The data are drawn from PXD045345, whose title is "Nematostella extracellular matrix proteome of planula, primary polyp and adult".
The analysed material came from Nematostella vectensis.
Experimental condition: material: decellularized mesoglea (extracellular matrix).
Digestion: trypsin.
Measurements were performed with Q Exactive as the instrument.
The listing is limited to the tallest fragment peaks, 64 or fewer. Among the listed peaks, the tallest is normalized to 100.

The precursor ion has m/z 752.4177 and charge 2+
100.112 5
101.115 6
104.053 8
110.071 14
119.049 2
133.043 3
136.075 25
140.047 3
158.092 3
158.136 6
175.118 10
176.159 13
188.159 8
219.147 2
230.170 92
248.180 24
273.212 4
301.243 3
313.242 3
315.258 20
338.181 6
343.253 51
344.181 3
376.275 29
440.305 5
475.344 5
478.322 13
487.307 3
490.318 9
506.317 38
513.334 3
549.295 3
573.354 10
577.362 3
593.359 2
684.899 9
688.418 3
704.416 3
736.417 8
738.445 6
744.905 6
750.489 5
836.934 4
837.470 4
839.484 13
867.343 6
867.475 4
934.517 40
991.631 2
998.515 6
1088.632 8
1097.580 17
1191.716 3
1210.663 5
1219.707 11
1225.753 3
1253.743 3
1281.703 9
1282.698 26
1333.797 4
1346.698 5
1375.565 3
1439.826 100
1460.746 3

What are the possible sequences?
{"(tmt)-LYPTYM(ox)NK(tmt)": "99%"}

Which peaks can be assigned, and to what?
y1 +K(tmt) 376.275
y2 +N 490.318
y6 998.515
b1 +(tmt)-L 343.253
b2 +Y 506.317
b4 +PT 704.416
b5 +Y 867.475
y3-CH4SO 573.354
y4-CH4SO 736.417
y5-CH4SO 837.470
y6-CH4SO 934.517
y7-CH4SO 1097.580
a1 315.258
a2 478.322
a5 839.484
imm. M 104.053
imm. Y 136.075
tag ion 230.170

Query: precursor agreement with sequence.
Expected m/z 752.4177; deviation 0.0 ppm.

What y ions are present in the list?
y1, y2 and y6.

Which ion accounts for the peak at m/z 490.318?
The peak at m/z 490.318 is y2: the last 2 residues (NK), charge 1+.

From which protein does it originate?
Metalloendopeptidase (NEMVEDRAFT_v1g172519, A7SNJ4), residues 251 to 258.